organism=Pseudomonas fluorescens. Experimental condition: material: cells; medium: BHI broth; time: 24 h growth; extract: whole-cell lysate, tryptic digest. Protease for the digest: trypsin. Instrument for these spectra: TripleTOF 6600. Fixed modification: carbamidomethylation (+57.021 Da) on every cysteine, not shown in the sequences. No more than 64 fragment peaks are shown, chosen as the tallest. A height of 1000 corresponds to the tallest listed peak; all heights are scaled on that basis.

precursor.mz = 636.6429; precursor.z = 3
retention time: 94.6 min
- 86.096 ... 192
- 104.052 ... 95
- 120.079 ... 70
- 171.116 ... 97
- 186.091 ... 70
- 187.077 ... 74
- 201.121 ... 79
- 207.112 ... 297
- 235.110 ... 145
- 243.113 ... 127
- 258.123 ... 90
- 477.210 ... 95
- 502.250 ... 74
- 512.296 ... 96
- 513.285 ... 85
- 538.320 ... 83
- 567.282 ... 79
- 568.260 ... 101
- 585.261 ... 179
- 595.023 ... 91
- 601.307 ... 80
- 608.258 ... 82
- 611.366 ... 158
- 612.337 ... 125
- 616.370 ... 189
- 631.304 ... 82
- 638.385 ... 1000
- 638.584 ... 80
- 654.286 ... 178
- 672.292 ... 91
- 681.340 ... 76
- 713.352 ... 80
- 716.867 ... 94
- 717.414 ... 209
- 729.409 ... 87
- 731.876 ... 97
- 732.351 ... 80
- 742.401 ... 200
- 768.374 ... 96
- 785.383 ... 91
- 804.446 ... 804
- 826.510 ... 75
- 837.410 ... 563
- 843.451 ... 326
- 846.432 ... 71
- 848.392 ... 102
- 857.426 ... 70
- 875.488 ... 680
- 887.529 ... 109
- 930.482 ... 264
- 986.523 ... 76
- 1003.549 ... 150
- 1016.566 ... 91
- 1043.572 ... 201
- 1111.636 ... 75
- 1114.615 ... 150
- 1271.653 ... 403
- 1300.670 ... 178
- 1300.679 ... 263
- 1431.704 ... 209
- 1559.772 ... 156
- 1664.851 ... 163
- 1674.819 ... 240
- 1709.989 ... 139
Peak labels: 86.096 = imm(L/I); 104.052 = imm(M); 120.079 = imm(F); 207.112 = a2; 235.110 = b2; 477.210 = b4; 512.296 = y4; 513.285 = y9-H2O++; 608.258 = b5; 611.366 = y5; 742.401 = y6; 837.410 = y15++; 843.451 = y7; 930.482 = y8; 1043.572 = y9; 1114.615 = y10; 1300.670 = y12; 1431.704 = y13; 1559.772 = y14
Top candidate: SFNQMGEALSTMVSHIR
Match confidence: 99%
Other contenders: none in contention
PTMs: none | Chemical formula: C80H130N24O26S2 | Calculated monoisotopic mass: 1906.9030 Da | Precursor mass error: +2.1 ppm | Precursor neutral mass: 1906.907 Da | Order not shown by the fragments: S1-F2, G6-E7, S14-R17